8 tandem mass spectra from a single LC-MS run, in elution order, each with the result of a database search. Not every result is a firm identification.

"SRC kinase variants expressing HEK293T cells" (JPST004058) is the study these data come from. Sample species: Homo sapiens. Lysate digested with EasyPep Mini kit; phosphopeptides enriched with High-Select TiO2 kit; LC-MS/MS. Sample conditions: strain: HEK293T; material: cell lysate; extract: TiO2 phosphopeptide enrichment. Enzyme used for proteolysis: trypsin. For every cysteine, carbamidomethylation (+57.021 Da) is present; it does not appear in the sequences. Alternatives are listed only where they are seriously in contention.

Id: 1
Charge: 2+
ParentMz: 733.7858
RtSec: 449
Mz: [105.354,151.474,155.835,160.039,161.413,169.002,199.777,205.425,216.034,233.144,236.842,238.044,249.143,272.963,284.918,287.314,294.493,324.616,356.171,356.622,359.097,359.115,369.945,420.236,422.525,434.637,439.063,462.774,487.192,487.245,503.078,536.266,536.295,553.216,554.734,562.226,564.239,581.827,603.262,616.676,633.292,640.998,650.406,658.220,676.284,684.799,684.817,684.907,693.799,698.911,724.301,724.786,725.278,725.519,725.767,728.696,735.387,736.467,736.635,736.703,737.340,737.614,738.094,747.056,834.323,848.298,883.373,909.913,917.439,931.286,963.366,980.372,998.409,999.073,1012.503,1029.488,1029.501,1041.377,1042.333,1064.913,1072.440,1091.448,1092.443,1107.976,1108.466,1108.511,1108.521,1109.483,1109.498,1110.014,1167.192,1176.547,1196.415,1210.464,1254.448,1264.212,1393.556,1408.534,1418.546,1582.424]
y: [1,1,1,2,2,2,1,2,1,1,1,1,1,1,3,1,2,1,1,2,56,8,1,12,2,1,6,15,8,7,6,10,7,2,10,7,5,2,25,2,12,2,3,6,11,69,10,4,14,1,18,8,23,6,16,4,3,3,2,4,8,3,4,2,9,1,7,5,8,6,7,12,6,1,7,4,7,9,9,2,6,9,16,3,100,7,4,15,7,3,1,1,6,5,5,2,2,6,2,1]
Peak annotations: {"b9": 1108.466, "precursor-H3PO4 2+": 684.799, "y2": 359.097, "b10 2+": 603.262, "precursor-NH3 2+": 725.278, "b6-NH3": 633.292, "b8": 980.372, "b5": 536.266, "b9 2+": 554.734, "b9-NH3": 1091.448, "y7-NH3": 1042.333, "b7": 737.340, "y3": 487.192, "precursor-H2O 2+": 724.786, "y8": 1196.415, "y6": 931.286}
Best hit: RGGHQNSY[+79.9663]KPY[+79.9663], probability 99%
PTMs: phosphorylation on Y8 and phosphorylation on Y11
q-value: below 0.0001

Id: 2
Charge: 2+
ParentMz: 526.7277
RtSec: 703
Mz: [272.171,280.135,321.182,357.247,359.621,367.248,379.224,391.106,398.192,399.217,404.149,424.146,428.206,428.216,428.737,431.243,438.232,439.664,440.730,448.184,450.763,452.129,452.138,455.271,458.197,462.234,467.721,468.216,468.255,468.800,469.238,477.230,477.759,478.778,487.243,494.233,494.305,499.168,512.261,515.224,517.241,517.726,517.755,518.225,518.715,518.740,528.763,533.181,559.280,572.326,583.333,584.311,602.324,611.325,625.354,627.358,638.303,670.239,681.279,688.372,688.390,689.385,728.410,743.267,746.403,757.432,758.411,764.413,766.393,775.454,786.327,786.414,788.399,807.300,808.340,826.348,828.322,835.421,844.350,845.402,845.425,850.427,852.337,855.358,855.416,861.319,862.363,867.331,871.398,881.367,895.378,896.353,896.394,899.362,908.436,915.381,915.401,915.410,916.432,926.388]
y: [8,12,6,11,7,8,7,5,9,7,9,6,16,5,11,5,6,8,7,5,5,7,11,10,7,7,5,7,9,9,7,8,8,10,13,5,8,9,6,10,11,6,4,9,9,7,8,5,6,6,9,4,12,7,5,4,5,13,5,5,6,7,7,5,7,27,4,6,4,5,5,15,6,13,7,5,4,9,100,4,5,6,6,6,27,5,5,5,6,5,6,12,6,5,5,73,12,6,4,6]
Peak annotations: {"y6": 844.350, "y7": 915.381, "b5": 670.239, "b6": 807.300, "b6 2+": 404.149, "b7 2+": 439.664, "y7 2+": 458.197, "b3": 452.129, "precursor-H2O 2+": 517.726, "a3": 424.146, "internal AY[+79.9663]FA": 533.181}
Best hit: HAY[+79.9663]FAHAR, probability 99%
PTMs: phosphorylation on Y3
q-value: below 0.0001

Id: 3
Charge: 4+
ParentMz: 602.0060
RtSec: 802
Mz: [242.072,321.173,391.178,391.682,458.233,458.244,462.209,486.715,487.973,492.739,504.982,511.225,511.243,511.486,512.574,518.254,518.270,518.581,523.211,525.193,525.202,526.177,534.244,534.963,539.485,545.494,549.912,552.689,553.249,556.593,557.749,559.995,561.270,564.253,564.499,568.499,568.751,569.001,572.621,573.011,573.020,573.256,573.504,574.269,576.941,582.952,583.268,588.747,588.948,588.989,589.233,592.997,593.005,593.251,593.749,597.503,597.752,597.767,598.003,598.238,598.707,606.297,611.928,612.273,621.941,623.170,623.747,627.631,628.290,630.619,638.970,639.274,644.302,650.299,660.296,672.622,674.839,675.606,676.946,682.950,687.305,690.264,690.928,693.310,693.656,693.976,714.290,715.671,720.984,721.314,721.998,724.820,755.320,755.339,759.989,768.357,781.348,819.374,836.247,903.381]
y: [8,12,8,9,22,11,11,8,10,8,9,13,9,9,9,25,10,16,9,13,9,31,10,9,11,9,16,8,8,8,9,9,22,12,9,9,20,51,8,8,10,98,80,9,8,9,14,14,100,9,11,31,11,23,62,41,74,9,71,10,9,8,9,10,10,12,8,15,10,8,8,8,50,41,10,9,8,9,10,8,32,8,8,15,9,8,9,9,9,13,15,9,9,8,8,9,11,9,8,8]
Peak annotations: {"y16 3+": 588.948, "y5": 573.256, "precursor-NH3 4+": 597.752, "precursor-NH3 4+ isotope": 598.003, "y6": 644.302, "precursor-H2O 4+": 597.503, "y14 3+": 518.254, "y4": 458.233, "b5-H2O": 623.170, "y3": 321.173, "y7": 781.348, "y14-NH3 2+": 768.357, "y15 3+": 556.593, "b7-NH3": 836.247, "y12-H2O 2+": 674.839, "b12-H2O 2+": 690.264, "y18 3+": 682.950, "y7 2+": 391.178}
Best hit: QTES[+79.9663]DPDADRTTLNHADHSSK, probability 30% / QT[+79.9663]ESDPDADRTTLNHADHSSK, probability 30% / QTESDPDADRTT[+79.9663]LNHADHSSK, probability 20% / QTESDPDADRT[+79.9663]TLNHADHSSK, probability 10%
Same sequence; the site is what is uncertain.

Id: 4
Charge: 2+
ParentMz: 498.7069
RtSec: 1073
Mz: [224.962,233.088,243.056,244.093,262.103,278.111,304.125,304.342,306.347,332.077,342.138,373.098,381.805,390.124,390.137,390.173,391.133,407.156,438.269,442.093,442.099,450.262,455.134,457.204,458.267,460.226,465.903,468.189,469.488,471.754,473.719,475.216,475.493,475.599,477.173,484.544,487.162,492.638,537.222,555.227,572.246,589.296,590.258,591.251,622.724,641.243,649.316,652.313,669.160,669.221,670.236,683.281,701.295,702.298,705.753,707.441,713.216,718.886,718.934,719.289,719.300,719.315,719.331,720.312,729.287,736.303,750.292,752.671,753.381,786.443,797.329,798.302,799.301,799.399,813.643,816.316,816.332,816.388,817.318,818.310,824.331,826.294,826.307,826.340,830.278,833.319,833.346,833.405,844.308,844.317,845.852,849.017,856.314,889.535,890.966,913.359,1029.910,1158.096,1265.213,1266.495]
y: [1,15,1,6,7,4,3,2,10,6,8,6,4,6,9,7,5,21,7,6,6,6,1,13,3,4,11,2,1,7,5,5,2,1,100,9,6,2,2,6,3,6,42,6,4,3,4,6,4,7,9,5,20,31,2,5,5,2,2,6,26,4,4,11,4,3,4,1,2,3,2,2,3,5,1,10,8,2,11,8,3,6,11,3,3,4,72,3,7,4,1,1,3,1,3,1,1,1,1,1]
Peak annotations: {"y3": 477.173, "y6": 833.346, "y4": 590.258, "y5": 719.300, "b3": 407.156, "y5-H2O": 701.295, "y6-NH3 isotope": 817.318, "y6-NH3": 816.316, "internal NE": 244.093, "b2": 278.111, "y4-H2O": 572.246}
Best hit: YNELSY[+79.9663]K, probability 99%
PTMs: phosphorylation on Y6
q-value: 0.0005

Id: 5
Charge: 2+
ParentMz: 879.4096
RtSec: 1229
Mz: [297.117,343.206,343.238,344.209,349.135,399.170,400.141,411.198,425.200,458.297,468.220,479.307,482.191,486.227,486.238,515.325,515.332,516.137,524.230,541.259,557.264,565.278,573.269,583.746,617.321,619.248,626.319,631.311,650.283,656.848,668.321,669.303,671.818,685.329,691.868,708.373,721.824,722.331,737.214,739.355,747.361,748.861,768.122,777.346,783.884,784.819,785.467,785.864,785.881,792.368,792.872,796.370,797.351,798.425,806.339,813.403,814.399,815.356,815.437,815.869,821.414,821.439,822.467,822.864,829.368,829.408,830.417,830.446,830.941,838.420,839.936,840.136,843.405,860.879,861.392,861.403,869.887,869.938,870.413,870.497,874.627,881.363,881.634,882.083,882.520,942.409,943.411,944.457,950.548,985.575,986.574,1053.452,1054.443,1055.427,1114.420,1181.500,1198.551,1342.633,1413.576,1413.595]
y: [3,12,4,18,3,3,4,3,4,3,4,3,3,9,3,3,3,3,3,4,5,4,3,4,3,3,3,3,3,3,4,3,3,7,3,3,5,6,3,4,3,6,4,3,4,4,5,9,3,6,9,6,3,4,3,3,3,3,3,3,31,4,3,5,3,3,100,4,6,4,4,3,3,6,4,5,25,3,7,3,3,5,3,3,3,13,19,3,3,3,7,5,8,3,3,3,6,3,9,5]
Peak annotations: {"precursor-H3PO4 2+": 830.417, "y14 2+ isotope": 792.872, "precursor-H2O 2+": 870.413, "y13 2+": 748.861, "y14 2+": 792.368, "y7": 785.467, "b5": 516.137, "b15-H2O 2+": 797.351, "b11-H3PO4 2+": 573.269, "y5": 515.325, "b4": 349.135, "y9": 985.575, "b15 2+": 806.339}
Best hit: SSSSS[+79.9663]QESLNRPLSAK, probability 80% / SSSS[+79.9663]SQESLNRPLSAK, probability 10% / SSSSSQES[+79.9663]LNRPLSAK, probability 5%
Same sequence; the site is what is uncertain.

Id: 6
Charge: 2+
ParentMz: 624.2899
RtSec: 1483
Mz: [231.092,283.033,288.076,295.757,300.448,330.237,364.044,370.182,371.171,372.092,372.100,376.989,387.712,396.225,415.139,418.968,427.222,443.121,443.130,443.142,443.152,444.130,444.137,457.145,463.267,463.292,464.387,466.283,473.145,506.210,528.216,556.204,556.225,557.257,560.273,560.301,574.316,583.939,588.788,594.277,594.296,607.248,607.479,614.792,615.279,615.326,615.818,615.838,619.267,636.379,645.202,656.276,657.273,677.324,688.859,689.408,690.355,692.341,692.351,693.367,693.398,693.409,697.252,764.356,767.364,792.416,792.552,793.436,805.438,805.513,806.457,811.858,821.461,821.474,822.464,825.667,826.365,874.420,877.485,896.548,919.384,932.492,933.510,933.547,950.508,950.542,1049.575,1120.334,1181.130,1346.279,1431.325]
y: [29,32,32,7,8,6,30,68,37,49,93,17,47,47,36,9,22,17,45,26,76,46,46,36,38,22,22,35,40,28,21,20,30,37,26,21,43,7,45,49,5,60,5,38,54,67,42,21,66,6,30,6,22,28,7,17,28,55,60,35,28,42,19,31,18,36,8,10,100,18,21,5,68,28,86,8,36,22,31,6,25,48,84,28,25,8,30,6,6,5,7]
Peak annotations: {"y7": 805.438, "y9": 933.510, "y6": 692.351, "precursor-H2O 2+": 615.279, "b3": 372.092, "b4": 443.130, "a4": 415.139, "b5": 556.225, "b6": 657.273, "a5": 528.216}
Best hit: AY[+79.9663]GALTESVTR, probability 99%
PTMs: phosphorylation on Y2
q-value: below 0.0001

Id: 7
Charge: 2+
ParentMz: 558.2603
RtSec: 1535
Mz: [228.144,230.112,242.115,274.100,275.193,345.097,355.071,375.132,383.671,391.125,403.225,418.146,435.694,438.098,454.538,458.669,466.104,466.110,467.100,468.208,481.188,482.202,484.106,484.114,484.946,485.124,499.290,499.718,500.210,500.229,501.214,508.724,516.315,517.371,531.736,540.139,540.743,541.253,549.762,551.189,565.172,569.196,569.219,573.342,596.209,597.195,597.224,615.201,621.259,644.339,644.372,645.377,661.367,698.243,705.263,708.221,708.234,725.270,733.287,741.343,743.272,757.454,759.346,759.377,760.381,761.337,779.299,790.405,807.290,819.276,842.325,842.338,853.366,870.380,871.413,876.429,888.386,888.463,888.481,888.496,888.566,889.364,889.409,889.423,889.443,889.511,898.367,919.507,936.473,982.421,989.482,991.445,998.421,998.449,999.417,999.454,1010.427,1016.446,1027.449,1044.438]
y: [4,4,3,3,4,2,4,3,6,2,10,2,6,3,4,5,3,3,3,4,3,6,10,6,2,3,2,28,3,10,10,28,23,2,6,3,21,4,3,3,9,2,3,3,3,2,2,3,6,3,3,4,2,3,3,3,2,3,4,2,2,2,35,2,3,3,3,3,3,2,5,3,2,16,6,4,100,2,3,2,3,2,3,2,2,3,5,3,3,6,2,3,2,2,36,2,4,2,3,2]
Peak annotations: {"y6": 888.386, "y7-NH3": 999.417, "y5": 759.346, "y7-H2O 2+": 499.718, "y7 2+": 508.724, "y4": 516.315, "y6-H2O": 870.380, "y3": 403.225, "y6-H2O 2+": 435.694, "y7-NH3 2+": 500.210, "b6": 842.338, "y7": 1016.446, "y7-H2O": 998.421, "y4-NH3": 499.290, "y5-H2O": 741.343}
Best hit: VQEY[+79.9663]LEVR, probability 99%
PTMs: phosphorylation on Y4
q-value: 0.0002

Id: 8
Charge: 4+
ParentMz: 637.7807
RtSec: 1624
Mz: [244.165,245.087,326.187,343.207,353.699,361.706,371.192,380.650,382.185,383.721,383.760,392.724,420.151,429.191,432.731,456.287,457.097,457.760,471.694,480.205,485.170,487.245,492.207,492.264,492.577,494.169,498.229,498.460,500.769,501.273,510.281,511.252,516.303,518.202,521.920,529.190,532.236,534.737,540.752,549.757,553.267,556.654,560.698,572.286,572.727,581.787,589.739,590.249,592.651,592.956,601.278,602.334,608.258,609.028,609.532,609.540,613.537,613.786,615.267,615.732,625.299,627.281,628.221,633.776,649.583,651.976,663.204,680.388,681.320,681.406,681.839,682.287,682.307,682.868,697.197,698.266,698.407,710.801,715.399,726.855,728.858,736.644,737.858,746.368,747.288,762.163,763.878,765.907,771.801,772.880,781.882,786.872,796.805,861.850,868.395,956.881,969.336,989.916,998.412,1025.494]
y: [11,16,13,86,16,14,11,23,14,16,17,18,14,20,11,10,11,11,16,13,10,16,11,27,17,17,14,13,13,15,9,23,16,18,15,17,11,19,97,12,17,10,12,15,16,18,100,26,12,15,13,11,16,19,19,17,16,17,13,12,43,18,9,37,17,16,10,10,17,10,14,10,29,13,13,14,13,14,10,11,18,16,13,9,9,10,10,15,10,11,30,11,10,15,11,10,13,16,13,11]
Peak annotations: {"y3": 343.207, "y11 2+": 625.299, "y14 2+": 781.882, "b7-H3PO4 2+": 380.650, "b4": 429.191, "y10 2+": 581.787, "b9 2+": 529.190, "b18 3+": 698.266, "y6 2+": 361.706, "y12 2+": 681.839, "b9-H3PO4 2+": 480.205, "b11-H3PO4 2+": 601.278, "y13-NH3 2+": 737.858, "y3-NH3": 326.187, "y9": 1025.494, "y14-H2O 2+": 772.880, "y4": 456.287, "b14-H2O 2+": 796.805, "b8-NH3 2+": 485.170, "y13 2+": 746.368}
Best hit: FGHSS[+79.9663]FDQAEISHSESEHLPAR, probability 65% / FGHS[+79.9663]SFDQAEISHSESEHLPAR, probability 30%
Same sequence; the site is what is uncertain.